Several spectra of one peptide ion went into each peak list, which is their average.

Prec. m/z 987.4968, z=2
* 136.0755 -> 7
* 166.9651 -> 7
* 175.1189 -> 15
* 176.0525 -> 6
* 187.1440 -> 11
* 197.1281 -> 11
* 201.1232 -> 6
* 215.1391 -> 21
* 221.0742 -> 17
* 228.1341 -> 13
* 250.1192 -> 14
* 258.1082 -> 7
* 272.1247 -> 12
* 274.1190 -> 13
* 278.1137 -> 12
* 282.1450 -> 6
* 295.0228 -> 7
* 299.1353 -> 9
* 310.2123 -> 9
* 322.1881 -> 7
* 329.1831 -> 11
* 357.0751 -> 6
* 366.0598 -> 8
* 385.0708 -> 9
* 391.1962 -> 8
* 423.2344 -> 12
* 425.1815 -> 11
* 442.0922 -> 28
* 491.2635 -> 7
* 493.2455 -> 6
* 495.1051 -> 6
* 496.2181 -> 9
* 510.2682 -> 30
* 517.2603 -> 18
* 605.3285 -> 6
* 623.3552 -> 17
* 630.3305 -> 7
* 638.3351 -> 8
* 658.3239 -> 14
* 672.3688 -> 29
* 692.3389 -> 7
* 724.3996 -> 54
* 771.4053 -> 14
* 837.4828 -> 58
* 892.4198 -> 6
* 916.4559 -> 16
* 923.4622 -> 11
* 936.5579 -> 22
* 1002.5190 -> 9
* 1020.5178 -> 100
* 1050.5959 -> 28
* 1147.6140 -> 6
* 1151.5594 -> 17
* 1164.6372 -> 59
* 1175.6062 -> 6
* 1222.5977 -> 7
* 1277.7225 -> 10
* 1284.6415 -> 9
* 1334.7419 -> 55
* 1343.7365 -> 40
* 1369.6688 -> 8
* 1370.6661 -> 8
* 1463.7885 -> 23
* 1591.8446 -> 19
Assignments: 136.08: Imm-Y, 187.14: a2, 197.13: b2-H2O, 215.14: b2, 250.12: y2, 282.15: PPS internal, 310.21: b3-H2O, 329.18: TIN internal, 391.20: INY internal, 425.18: NYF internal, 491.26: y5, 496.22: NYFA internal, 605.33: b5, 638.34: y6, 923.46: y9, 1002.52: y10-H2O, 1020.52: y10, 1151.56: y11, 1222.60: y12, 1369.67: y13, 1370.67: y13 iso1
Top candidate: ITINYFAMPPSTFGAICK, 99%
Modified residues: none; Bond coverage: 9 of 17; Residues the ladder does not order: I1-T2, I3-Y5, P10-T12, G14-I16, C17-K18

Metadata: Species: Escherichia coli. The fragmentation method was HCD.